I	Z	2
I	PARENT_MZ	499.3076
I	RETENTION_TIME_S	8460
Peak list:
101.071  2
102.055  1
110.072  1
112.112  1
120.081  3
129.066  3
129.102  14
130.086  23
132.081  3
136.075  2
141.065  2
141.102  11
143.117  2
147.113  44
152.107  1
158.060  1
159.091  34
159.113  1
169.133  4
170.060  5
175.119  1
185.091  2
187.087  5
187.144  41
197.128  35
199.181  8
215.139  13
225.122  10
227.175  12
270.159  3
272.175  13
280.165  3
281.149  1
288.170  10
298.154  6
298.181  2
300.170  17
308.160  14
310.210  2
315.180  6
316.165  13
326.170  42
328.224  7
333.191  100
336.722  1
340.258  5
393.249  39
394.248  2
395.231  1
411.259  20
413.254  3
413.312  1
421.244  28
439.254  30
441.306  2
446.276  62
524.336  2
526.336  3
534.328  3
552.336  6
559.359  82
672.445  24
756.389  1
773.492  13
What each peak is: 147.113 y_1 +K | 333.191 y_2 +W | 446.276 y_3 +L | 559.359 y_4 +L | 672.445 y_5 +L | 336.722 y_5 2+ | 773.492 y_6 +T | 225.122 b_2 +(pyro)-QL | 326.170 b_3 +T | 439.254 b_4 +L | 552.336 b_5 +L | 129.102 y_1-H2O | 130.086 y_1-NH3 | 315.180 y_2-H2O | 316.165 y_2-NH3 | 308.160 b_3-H2O | 421.244 b_4-H2O | 534.328 b_5-H2O | 197.128 a_2 | 411.259 a_4 | 187.144 internal LT-CO | 199.181 internal LL-CO | 215.139 internal LT | 227.175 internal LL | 272.175 internal LW-CO | 300.170 internal LW | 310.210 internal LTL-H2O | 328.224 internal LTL | 340.258 internal LLL | 413.254 internal LLW | 441.306 internal LTLL | 526.336 internal LLLW | 101.071 immonium Q | 159.091 immonium W
Likeliest peptide: (pyro)-QLTLLLWK
Probability correct: 0.99
PTMs: cyclisation to pyroglutamate on the N-terminus; Precursor mass error: -0.2 ppm; Intensity explained: 86%; Bonds covered: 6 of 7

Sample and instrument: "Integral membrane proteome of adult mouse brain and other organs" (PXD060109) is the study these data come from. The sample derives from Mus musculus. Membrane preparations extracted with 100 mM Na2CO3 pH 11, pellets solubilized in ComplexioLyte91, short SDS-PAGE, in-gel tryptic digestion; nanoLC C18 reversed-phase, LTQ Orbitrap XL (also Q Exactive HF-X), label-free quantification. Sample details: genotype: wild type; material: lung; extract: integral membrane fraction (carbonate-extracted); time: adult. Protease: trypsin.